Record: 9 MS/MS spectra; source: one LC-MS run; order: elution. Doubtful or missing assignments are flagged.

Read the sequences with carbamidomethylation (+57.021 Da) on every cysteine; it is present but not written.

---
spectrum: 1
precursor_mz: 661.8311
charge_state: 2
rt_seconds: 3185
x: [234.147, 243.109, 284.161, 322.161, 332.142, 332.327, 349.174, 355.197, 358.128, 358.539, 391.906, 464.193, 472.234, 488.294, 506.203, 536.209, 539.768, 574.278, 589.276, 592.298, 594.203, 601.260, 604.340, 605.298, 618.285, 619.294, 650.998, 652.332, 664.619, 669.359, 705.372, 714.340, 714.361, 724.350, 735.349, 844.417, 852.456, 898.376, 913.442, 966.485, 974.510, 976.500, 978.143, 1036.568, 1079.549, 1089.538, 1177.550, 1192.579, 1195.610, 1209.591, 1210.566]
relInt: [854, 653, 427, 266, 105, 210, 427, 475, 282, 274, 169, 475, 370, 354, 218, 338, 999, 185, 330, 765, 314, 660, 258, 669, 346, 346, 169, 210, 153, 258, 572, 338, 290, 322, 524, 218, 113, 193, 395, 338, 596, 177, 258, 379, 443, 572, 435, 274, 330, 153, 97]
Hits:
  LDQNFIKDDSK [99%]
Bonds covered: 8 of 10 | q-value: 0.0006 | Source protein: Elongation factor Ts (tsf, A5FJI4) | Cleavage: one end was not made by the enzyme | Residues whose order the peaks leave open: D2-Q3, S10-K11
Identified fragments: y2 (234.15); y3-17 (332.14); y3 (349.17); y4 (464.19); y5-18 (574.28); y5 (592.30); b5-17 (601.26); y10(2+) (605.30); b5 (618.29); y6 (705.37); b6-17 (714.34); y7 (852.46); y8 (966.49); b8 (974.51); b9 (1089.54); y10-17 (1192.58); y10 (1209.59)

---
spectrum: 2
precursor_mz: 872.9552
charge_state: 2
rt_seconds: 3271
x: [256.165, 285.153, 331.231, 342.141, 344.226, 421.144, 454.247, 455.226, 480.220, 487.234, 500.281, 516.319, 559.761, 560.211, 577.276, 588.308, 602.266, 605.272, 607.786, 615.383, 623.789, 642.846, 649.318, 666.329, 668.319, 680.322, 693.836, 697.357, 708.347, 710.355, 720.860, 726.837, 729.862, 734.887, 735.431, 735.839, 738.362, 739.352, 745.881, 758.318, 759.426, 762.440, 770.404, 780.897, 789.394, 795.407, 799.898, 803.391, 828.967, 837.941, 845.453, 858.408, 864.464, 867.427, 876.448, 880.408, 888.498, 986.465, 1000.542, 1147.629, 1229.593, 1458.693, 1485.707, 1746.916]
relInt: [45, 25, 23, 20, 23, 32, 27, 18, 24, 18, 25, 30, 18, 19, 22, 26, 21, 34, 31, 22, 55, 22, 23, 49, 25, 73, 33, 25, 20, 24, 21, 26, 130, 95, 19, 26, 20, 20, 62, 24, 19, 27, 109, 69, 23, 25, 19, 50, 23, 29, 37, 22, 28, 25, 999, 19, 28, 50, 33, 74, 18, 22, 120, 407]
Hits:
  AIAACDKQQGSVANAIK [90%]
Bonds covered: 11 of 16 | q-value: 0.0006 | Source protein: Outer membrane transport energization protein ExbB (SAMN05444388_11113, A0A1M5T6X2) | Cleavage: one end was not made by the enzyme | Residues whose order the peaks leave open: A1-I2, A4-C5, K7-Q8, G10-S11, A13-N14
Identified fragments: b3 (256.17); y3 (331.23); b5 (487.23); y5 (516.32); b6 (602.27); y6 (615.38); y8 (759.43); y15(2+) (780.90); b16(2+) (799.90); b8 (858.41); b9 (986.47); b12 (1229.59); b15 (1485.71)

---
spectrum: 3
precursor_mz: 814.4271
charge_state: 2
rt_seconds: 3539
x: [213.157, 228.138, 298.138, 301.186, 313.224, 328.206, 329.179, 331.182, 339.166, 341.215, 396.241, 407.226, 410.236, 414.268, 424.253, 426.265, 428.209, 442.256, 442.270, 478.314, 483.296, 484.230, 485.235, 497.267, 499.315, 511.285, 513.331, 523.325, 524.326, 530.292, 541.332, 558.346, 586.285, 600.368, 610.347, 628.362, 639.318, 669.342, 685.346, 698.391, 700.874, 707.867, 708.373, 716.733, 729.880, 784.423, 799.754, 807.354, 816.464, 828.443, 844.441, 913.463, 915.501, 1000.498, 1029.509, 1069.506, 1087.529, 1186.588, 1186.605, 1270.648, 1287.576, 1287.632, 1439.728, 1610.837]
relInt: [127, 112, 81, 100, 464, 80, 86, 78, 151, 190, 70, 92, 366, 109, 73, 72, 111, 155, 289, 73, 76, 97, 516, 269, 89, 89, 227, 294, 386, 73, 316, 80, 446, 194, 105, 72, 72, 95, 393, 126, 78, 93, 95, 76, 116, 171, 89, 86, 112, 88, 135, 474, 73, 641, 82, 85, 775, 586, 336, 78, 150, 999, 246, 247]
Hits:
  GLGITVSSEVVTGS(-18.01)PDK [45%]
  GLGITVSSEVVTGSPD(-18.01)K [45%]
These differ only in where the modification sits.
Source protein: SusC-like TonB-dependent receptor (Fjoh_0403, A5FMY7)
Identified fragments for the leading candidate: b3 (228.14); a4 (313.22); b4 (341.22); a5 (414.27); b5-18 (424.25); y4 (428.21); b5 (442.27); y5 (485.24); b6-18 (523.33); b6 (541.33); y6 (586.29); a7 (600.37); b7-18 (610.35); b7 (628.36); y7 (685.35); y14(2+) (700.87); y8 (784.42); b9 (844.44); y9 (913.46); y10 (1000.50); y11-18 (1069.51); y11 (1087.53); y12 (1186.59); y13 (1287.63); y15-18 (1439.73)

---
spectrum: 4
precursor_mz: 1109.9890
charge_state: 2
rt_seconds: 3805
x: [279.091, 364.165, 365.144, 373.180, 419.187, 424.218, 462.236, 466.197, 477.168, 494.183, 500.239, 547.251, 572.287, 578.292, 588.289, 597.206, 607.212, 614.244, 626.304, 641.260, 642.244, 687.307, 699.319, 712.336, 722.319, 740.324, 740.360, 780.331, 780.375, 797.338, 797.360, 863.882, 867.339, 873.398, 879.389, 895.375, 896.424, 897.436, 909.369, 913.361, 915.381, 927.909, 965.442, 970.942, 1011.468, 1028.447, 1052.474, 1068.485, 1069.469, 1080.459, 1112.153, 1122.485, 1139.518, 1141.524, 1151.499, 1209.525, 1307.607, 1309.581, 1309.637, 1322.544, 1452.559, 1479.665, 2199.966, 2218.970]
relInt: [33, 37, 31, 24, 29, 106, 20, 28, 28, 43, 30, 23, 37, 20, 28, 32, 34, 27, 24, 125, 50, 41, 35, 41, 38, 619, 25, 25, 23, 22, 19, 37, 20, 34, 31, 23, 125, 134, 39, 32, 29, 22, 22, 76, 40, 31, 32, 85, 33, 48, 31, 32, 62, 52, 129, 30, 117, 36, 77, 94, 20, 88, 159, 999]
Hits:
  DYSQFVGDPAAGN(+0.98)PNNFYGGK [95%]
Bonds covered: 12 of 20 | Source protein: Porin (SAMN05444388_101124, A0A1M5FVJ1) | Residues whose order the peaks leave open: S3-Q4, P9-A10, P14-F17, Y18-K21
Identified fragments: y4 (424.22); int SQFV (462.24); b4-17 (477.17); b4 (494.18); b5 (641.26); b6-18 (722.32); b6 (740.32); b7-17 (780.33); b7 (797.34); y8-17 (879.39); y8 (896.42); y8 iso1 (897.44); y19(2+) (970.94); y9 (1011.47); y20(2+) (1052.47); y10 (1068.49); b10 (1080.46); y11-17 (1122.49); y11 (1139.52); b11 (1151.50); y13 (1307.61); y15 (1479.67); precursor (2218.97)

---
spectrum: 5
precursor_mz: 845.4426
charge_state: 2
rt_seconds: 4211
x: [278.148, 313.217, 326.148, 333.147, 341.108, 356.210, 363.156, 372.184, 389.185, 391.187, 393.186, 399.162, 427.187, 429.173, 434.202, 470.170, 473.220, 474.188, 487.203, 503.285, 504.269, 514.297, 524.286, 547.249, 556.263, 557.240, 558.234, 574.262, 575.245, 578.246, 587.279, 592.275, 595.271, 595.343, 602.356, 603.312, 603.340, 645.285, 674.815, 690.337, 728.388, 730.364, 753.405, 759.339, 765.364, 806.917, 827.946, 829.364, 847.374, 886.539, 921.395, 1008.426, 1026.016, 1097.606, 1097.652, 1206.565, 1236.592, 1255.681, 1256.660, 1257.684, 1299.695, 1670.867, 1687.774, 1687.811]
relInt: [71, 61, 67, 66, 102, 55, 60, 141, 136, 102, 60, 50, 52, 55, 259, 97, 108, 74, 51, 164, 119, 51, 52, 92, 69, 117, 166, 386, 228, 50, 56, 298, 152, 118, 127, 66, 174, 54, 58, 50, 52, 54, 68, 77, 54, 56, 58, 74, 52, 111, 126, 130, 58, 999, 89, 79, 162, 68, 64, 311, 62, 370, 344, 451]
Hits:
  ANFTGTPDGLIVIEN(+0.98)K [55%]
  ANFTGTPDGLIVIENK via the M+1 peak [5%]
The extra dalton could be deamidation or an isotope peak.
Identified fragments for the leading candidate: y3 (391.19); b4 (434.20); b5-18 (473.22); y4 (504.27); b6-18 (574.26); b6-17 (575.25); b6 (592.28); y5 (603.34); y8 (886.54); y12 (1256.66); b13 (1299.70)

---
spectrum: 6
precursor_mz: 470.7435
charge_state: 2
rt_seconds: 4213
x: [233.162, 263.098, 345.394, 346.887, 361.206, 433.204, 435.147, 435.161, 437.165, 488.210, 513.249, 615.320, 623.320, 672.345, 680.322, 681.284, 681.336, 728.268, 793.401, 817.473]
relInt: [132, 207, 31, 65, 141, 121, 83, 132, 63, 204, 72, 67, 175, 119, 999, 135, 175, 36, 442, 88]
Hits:
  FLGDFDVK [95%]
Bonds covered: 4 of 7 | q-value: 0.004 | Source protein: Outer membrane protein beta-barrel domain-containing protein (Fjoh_0125, A5FNR0) | Cleavage: one end was not made by the enzyme | Residues whose order the peaks leave open: G3-D4, D6-K8
Identified fragments: a2 (233.16); y3 (361.21); b4 (433.20); y6 (680.32); y7 (793.40)

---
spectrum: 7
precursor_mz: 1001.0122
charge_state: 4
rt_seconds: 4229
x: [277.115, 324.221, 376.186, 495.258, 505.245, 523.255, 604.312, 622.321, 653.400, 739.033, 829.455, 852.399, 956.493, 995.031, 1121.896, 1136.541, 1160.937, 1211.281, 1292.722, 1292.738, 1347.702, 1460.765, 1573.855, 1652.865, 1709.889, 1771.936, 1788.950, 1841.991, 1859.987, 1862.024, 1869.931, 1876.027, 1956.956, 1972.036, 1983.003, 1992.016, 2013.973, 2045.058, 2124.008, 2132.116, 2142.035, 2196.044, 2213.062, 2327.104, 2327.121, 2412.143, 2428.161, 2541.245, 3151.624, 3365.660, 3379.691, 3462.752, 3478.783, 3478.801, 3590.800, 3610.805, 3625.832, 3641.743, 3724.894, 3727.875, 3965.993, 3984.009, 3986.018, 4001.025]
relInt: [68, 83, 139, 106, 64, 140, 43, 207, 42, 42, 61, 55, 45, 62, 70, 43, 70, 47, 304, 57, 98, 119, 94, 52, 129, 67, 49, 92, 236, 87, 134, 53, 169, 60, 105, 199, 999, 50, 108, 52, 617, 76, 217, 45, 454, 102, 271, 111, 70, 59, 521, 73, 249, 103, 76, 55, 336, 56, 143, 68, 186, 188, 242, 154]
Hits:
  EFVFVNN(+0.98)GTKPLIITNAQGSCGCTVPTSPKEPIAPGAK [70%]
  EFVFVN(+0.98)NGTKPLIITNAQGSCGCTVPTSPKEPIAPGAK [10%]
These differ only in where the modification sits.
Source protein: DUF1573 domain-containing protein (SAMN05444388_101189, A0A1M5FZN7)
Identified fragments for the leading candidate: b2 (277.12); b3 (376.19); a4 (495.26); b4-18 (505.25); b4 (523.26); b5-18 (604.31); b5 (622.32); y7 (653.40); b15-17(2+) (829.46); y13 (1292.72); b12 (1347.70); b13 (1460.77); b14 (1573.86); y16 (1652.87); y17 (1709.89); b16-17 (1771.94); b16 (1788.95); b17-18 (1841.99); b17 (1859.99); y18 (1869.93); y19 (1956.96); y20 (2013.97); b19 (2045.06); y21-18 (2124.01); b20 (2132.12); y21 (2142.04); y22-17 (2196.04); y22 (2213.06); y23 (2327.10); y24 (2428.16); y25 (2541.25); y33 (3379.69); y34 (3478.78); y35 (3625.83); y36 (3724.89); precursor (4001.03)

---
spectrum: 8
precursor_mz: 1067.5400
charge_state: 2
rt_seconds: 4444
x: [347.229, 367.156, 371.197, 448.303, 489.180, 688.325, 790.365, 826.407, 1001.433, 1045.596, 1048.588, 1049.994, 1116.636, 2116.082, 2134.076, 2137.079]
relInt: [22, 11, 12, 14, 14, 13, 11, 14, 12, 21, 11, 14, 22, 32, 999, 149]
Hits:
  LTDTVEEETANDIKEVLSK [60%]
Identified fragments: y3 (347.23); y9 (1045.60); y10 (1116.64); precursor (2134.08)

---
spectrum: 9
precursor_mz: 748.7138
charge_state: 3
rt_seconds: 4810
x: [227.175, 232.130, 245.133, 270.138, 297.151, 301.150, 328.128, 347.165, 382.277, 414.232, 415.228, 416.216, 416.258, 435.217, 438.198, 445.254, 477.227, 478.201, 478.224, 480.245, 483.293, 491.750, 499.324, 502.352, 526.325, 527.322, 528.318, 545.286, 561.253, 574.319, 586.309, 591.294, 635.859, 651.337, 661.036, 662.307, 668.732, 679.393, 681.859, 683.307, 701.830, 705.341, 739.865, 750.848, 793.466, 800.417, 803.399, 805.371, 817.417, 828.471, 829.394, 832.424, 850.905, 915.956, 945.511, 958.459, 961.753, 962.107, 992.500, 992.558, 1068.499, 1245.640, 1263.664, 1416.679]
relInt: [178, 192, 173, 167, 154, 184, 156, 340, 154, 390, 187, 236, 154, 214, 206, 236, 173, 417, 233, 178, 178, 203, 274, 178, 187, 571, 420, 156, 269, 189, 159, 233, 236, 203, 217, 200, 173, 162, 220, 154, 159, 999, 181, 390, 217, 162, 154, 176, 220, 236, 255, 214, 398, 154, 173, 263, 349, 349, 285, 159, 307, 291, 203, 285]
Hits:
  SGGVLISTLYGGASYLNLMN(+0.98)GR [85%]
Bonds covered: 10 of 21 | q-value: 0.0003 | Source protein: TonB-linked outer membrane protein, SusC/RagA family (SAMN05444388_11739, A0A1M5VFT2) | Residues whose order the peaks leave open: S1-V4, S7-L9, Y10-A13, Y15-L16, N20-R22
Identified fragments: b4 (301.15); y3 (347.17); b5 (414.23); y4 (478.20); a6 (499.32); b6 (527.32); y5 (591.29); y6 (705.34); b9 (828.47); y16-17(2+) (850.91); y17(2+) (915.96); y9 (1068.50); b14-18 (1245.64); b14 (1263.66); y13 (1416.68)

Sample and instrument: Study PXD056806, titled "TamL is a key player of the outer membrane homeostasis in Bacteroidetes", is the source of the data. The sample was obtained from Flavobacterium johnsoniae. The digestion used trypsin. Acquisition instrument: timsTOF Pro.